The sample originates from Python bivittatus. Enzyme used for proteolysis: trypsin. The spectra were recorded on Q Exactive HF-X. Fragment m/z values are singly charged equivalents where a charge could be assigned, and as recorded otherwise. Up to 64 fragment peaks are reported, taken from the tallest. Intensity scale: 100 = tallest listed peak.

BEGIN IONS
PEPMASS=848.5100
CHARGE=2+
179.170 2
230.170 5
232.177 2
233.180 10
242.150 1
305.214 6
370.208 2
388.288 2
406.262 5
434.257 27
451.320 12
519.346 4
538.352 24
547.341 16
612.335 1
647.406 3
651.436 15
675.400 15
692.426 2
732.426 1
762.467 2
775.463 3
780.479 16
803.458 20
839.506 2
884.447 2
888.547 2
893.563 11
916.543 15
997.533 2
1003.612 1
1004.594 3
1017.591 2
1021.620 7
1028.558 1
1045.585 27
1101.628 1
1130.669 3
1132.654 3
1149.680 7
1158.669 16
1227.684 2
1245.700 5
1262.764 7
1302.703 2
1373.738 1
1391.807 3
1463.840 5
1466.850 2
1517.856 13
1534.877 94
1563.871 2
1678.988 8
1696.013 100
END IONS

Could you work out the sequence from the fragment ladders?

The uncharged mass of the precursor at m/z 848.5100 (2+) is 1695.005 Da.

y series, read from the C-terminus, beginning at water plus a proton (19.018):
y1 451.320: +432.302 = K(+304.21)
y2 538.352: +87.032 = S
y3 651.436: +113.084 = L/I
y4 780.479: +129.043 = E
y5 893.563: +113.084 = L/I
y6 1021.620: +128.057 = Q
y7 1149.680: +128.060 = Q
y8 1262.764: +113.084 = L/I
Spacing between the final y ion and MH+: 433.25 = E with the terminal +304.21

b ladder from the N-terminus, baseline proton = 1.007:
b1 434.257: +433.250 = E with the terminal +304.21
b2 547.341: +113.084 = L/I
b3 675.400: +128.059 = Q
b4 803.458: +128.058 = Q
b5 916.543: +113.085 = L/I
b6 1045.585: +129.042 = E
b7 1158.669: +113.084 = L/I
b8 1245.700: +87.031 = S
The whole peptide (MH+ - H2O) lies 432.30 above the last b ion, matching K(+304.21)

The matched sequence, [TMTpro]-EIQQLEISK[TMTpro], has a theoretical mass of 1695.006 Da. The mass differences alone cannot distinguish L from I.

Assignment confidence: 0.99
Explained peaks:
242.150  int(IQ)
305.214  cleaved tag
370.208  int(IQQ)
406.262  a1
434.257  b1
451.320  y1
519.346  a2
538.352  y2
547.341  b2
647.406  a3
651.436  y3
675.400  b3
762.467  y4-H2O
775.463  a4
780.479  y4
803.458  b4
839.506  prec-H2O^2
888.547  a5
893.563  y5
916.543  b5
1003.612  y6-H2O
1004.594  y6-NH3
1017.591  a6
1021.620  y6
1028.558  b6-NH3
1045.585  b6
1130.669  a7
1132.654  y7-NH3
1149.680  y7
1158.669  b7
1227.684  b8-H2O
1245.700  b8
1262.764  y8
1696.013  prec